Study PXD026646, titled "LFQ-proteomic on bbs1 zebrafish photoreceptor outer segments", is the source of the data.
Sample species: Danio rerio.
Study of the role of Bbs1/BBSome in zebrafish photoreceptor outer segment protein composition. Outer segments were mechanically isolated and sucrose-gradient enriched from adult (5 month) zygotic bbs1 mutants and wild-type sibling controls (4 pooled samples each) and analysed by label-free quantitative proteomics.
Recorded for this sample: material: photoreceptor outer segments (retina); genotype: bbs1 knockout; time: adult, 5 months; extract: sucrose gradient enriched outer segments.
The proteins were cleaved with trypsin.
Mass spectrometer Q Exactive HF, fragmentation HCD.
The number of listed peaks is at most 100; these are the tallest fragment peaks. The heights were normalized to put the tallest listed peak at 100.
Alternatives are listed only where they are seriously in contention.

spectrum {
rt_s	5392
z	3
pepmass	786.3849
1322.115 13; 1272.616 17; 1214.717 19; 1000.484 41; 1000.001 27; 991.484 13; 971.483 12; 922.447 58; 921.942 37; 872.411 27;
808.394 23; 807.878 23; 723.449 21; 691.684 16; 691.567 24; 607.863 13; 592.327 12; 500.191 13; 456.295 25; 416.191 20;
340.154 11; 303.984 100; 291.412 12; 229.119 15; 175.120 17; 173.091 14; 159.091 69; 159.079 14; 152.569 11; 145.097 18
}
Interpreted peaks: 175.120 [y1]; 1272.616 [y10]; 807.878 [y13(2+)]; 872.411 [y14(2+)]; 921.942 [y15(2+)]; 1000.001 [y17(2+)]; 173.091 [b2]; 416.191 [b4]; 971.483 [b9]; 991.484 [y17-NH3(2+)]; 145.097 [a2]; 229.119 [int(VE)]; 159.091 [W immonium]; 922.447 [y15(2+) M+1]
Putative peptide: TAWGVVEVENPNHC[+57.0215]EFSLLR (90%)
Elemental formula: C104H157N29O32S | Calculated mass: 2356.1270 Da | Mass error: +2.5 ppm | Bond coverage: 9 of 19 | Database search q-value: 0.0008 | Source protein: Neuronal-specific septin-3 (septin3, A2BGU8) | Protein positions: 293-312 | Taxon: Danio rerio | Precursor neutral mass: 2356.133 Da | Residues whose order the peaks leave open: T1-A2, V8-E9, P11-L19